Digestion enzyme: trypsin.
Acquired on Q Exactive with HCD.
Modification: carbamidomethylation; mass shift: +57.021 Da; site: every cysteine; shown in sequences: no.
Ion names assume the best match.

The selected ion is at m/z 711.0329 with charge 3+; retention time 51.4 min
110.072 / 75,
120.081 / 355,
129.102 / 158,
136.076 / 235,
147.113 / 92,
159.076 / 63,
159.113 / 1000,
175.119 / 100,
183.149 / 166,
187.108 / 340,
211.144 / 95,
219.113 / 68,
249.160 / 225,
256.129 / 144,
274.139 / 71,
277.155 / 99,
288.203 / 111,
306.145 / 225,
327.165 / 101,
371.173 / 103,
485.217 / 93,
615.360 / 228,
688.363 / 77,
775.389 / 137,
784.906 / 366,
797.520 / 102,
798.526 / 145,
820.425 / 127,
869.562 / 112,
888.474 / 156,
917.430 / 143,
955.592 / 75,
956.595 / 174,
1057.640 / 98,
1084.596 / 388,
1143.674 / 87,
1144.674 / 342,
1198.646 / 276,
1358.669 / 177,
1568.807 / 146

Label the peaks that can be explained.
147.11 = y1 +K; 615.36 = y5; 775.39 = y6 +C; 888.47 = y7 +L; 1084.60 = y9 +PV; 1198.65 = y10 +N; 1358.67 = y11 +C; 1568.81 = y13 +PI; 784.91 = y13(2+); 820.43 = y14(2+) +A; 187.11 = b2 +SV; 274.14 = b3 +S; 129.10 = y1-18; 256.13 = b3-18; 327.17 = b4-18; 159.11 = a2; 159.08 = internal-SA; 183.15 = internal-PI-28; 211.14 = internal-PI; 219.11 = internal-AF; 306.15 = internal-SAF; 371.17 = internal-PIC; 485.22 = internal-PICN; 120.08 = immonium F

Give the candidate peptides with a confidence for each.
SVSAFAPICNPVLCPWGKK
Confidence in the match: very high, 99%

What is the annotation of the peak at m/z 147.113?
m/z 147.113, ion y1, the last residue (K), charge 1+.

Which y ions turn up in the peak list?
y1, y5, y6, y7, y9, y10, y11, y13 and y14.